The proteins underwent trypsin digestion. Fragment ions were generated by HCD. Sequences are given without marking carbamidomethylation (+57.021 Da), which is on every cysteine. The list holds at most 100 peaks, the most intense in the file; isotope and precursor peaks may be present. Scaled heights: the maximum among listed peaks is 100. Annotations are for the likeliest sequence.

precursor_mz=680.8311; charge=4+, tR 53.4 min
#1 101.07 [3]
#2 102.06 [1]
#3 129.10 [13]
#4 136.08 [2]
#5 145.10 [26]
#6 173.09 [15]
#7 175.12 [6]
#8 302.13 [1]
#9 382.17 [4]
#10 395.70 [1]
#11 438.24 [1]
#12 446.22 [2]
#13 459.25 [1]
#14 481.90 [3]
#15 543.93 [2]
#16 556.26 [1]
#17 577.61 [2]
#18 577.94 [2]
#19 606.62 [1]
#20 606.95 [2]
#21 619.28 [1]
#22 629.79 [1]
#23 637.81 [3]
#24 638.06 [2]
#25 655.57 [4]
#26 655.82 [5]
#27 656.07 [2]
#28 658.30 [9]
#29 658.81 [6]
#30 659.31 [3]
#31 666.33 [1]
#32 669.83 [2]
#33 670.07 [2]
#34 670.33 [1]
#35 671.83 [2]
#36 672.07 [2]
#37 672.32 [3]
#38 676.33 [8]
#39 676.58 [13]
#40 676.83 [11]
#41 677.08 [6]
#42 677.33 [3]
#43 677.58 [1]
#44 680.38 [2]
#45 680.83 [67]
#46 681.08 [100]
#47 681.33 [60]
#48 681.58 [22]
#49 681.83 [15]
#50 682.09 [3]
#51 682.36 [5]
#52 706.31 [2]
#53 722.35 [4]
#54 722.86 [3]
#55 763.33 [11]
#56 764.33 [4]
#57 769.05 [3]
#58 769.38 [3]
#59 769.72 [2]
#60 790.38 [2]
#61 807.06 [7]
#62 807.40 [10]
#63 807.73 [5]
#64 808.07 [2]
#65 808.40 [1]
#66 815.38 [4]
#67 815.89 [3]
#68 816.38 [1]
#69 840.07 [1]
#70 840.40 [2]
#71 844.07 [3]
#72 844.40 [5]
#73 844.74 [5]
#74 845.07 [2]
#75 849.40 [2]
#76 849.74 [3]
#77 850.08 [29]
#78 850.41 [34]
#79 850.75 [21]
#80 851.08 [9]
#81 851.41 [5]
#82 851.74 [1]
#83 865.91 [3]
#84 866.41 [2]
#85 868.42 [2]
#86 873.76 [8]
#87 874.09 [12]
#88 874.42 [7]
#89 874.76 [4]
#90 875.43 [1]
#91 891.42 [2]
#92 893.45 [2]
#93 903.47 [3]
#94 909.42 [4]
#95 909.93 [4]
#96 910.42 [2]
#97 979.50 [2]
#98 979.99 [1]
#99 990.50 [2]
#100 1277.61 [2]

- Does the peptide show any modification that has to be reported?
  No, none to report.

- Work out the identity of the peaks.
  175.12 = y1; 459.25 = y3; 619.28 = y4; 706.31 = y5; 763.33 = y6; 382.17 = y6^2; 891.42 = y7; 446.22 = y7^2; 556.26 = y9^2; 629.79 = y10^2; 658.30 = y11^2; 722.35 = y12^2; 481.90 = y12^3; 815.38 = y14^2; 543.93 = y14^3; 865.91 = y15^2; 577.61 = y15^3; 909.42 = y16^2; 606.62 = y16^3; 769.05 = y20^3; 807.06 = y21^3; 850.08 = y22^3; 637.81 = y22^4; 873.76 = y23^3; 655.57 = y23^4; 173.09 = b2; 302.13 = b3; 790.38 = b7; 395.70 = b7^2; 903.47 = b8; 990.50 = b9; 1277.61 = b12; 979.50 = b18^2; 849.40 = b23^3; 145.10 = a2; 676.33 = parent-H2O^4; 676.58 = parent-NH3^4; 680.83 = parent^4; 102.06 = E immonium; 136.08 = Y immonium; 577.94 = y15^3+i; 606.95 = y16^3+i; 638.06 = y22^4+i; 655.82 = y23^4+i; 656.07 = y23^4+2i; 658.81 = y11^2+i; 659.31 = y11^2+2i; 676.83 = parent-NH3^4+i; 677.08 = parent-NH3^4+2i; 677.33 = parent-NH3^4+3i; 681.08 = parent^4+i; 681.33 = parent^4+2i; 681.58 = parent^4+3i; 722.86 = y12^2+i; 764.33 = y6+i; 769.38 = y20^3+i; 769.72 = y20^3+2i; 807.40 = y21^3+i; 807.73 = y21^3+2i; 808.07 = y21^3+3i; 815.89 = y14^2+i; 816.38 = y14^2+2i; 849.74 = b23^3+i; 850.41 = y22^3+i; 850.75 = y22^3+2i; 851.08 = y22^3+3i; 866.41 = y15^2+i; 874.09 = y23^3+i; 874.42 = y23^3+2i; 874.76 = y23^3+3i; 909.93 = y16^2+i; 910.42 = y16^2+2i; 979.99 = b18^2+i

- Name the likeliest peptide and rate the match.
  TAENFRALSTGEKGFGYKGSCFHR
Chance of being right: 99%